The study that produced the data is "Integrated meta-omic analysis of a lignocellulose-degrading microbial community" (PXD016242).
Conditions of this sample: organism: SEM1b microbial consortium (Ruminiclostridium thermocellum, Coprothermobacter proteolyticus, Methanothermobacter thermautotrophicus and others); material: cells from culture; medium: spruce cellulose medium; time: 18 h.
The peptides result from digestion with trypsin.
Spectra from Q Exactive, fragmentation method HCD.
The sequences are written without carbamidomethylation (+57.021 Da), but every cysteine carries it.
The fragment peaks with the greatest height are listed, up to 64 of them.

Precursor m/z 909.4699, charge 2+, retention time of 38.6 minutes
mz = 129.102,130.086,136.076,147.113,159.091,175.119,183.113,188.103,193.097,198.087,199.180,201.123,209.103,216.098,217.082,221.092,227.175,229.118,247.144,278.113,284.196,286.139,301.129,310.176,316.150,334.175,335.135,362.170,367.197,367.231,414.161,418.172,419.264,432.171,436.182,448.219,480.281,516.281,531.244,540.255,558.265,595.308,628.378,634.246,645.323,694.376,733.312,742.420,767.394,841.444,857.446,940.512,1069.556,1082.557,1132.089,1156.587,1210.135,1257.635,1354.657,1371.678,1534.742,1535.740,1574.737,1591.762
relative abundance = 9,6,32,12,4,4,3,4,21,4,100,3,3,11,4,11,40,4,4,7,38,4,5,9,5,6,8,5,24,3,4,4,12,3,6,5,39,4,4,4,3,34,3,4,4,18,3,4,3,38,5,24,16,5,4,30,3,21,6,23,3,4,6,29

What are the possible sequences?
IIGYNTSEVFVDLGYK
Probability: 99%

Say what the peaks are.
y1-H2O = 129.102; y1-NH3 = 130.086; Imm-Y = 136.076; y1 = 147.113; int. NT-CO = 188.103; int. GY-CO = 193.097; int. NT-H2O = 198.087; a2 = 199.180; int. EV-CO = 201.123; int. NT = 216.098; int. SE = 217.082; int. GY = 221.092; b2 = 227.175; int. EV = 229.118; int. VF = 247.144; int. YN = 278.113; b3 = 284.196; int. DLG = 286.139; y2 = 310.176; int. SEV = 316.150; int. IGY = 334.175; int. GYN = 335.135; int. FVD = 362.170; y3 = 367.197; int. NTSE = 432.171; int. GYNT = 436.182; int. IGYN = 448.219; y4 = 480.281; y5 = 595.308; b6-NH3 = 645.323; y6 = 694.376; y7 = 841.444; y8 = 940.512; y9 = 1069.556; y10 = 1156.587; y11 = 1257.635; y12-NH3 = 1354.657; y12 = 1371.678; y13 = 1534.742; y13 13C = 1535.740; y14-NH3 = 1574.737; y14 = 1591.762

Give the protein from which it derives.
4-hydroxy-3-methylbut-2-enyl diphosphate reductase (ispH, L7VNY7, Thermoclostridium stercorarium), residues 314 to 329.

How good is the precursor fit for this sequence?
m/z (calc) = 909.4696; error = +0.3 ppm.

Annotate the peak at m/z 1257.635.
The ion at m/z 1257.635 is y11, corresponding to the last 11 residues (TSEVFVDLGYK), charge 1+.